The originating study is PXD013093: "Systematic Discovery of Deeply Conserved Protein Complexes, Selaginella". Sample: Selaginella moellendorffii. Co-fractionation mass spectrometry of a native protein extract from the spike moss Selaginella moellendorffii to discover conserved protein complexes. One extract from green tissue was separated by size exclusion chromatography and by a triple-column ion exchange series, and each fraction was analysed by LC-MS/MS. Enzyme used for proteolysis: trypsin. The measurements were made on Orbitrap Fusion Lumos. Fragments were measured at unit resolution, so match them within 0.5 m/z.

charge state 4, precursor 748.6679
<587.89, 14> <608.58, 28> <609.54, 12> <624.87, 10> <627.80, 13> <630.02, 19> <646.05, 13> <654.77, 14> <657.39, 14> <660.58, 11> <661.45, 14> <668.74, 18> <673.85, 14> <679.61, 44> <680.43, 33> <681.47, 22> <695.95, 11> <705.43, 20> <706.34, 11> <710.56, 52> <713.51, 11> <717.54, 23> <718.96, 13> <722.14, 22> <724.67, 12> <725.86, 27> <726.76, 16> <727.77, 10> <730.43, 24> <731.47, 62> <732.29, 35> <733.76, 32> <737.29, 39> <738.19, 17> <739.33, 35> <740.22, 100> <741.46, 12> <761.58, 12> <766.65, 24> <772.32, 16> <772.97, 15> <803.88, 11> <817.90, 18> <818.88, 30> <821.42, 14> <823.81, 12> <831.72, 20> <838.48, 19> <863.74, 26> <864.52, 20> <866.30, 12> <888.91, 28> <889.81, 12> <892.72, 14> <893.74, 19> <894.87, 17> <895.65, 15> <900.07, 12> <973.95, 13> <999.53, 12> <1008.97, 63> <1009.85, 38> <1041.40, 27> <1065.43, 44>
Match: unknown